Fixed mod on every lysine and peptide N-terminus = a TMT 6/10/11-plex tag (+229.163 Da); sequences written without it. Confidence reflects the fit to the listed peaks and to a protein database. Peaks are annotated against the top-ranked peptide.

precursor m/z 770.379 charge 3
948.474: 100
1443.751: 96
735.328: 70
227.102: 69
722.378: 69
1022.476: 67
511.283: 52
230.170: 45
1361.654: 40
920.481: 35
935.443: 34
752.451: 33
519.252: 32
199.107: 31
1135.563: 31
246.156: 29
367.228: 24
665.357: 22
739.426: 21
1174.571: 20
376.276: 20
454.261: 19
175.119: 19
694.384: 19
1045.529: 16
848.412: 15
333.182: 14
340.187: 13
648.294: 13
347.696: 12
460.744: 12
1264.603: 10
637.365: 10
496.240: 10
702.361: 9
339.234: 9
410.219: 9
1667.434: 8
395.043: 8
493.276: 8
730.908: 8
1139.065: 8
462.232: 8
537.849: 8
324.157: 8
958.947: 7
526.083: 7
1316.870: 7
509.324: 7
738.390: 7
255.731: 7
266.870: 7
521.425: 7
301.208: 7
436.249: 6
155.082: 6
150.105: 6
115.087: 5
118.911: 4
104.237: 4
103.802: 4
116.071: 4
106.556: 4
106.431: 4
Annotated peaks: 155.08 GP internal, 175.12 y1, 199.11 PE-CO internal, 227.10 PE internal, 230.17 tag ion, 246.16 y2, 324.16 PEP internal, 333.18 b5^2, 339.23 a1, 340.19 PEL internal, 367.23 b1, 410.22 b7^2, 436.25 b2-H2O, 454.26 b2, 462.23 y4, 493.28 b3-H2O, 511.28 b3, 519.25 y5, 637.37 a5, 648.29 y6, 665.36 b5, 694.38 a6, 722.38 b6, 735.33 y7, 848.41 y8, 920.48 a8, 935.44 y9, 948.47 b8, 1022.48 y10, 1045.53 b9, 1135.56 y11, 1174.57 b10, 1264.60 y12, 1361.65 y13
First choice: HSGPGGPEPELSSISEGSEAR
Estimated probability: 99%
Mods: only the fixed ones
Molecular formula: C93[13C]4H154N27[15N]O37
Calculated mass: 2308.1134 Da
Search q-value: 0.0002
Protein match: Protein phosphatase 1 regulatory subunit 13 like (PPP1R13L, A0A8I3MSU4)
Position in protein: 571-591
Species: Canis lupus
Order taken from the database: P4-G5, S18-E19

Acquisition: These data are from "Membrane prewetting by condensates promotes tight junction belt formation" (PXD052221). The sample under study is from Canis lupus familiaris. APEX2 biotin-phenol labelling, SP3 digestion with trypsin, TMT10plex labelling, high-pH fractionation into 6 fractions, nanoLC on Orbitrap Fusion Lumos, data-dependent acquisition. Sample details: strain: MDCK-II. Protease used: trypsin. Analysis was carried out on Orbitrap Fusion Lumos.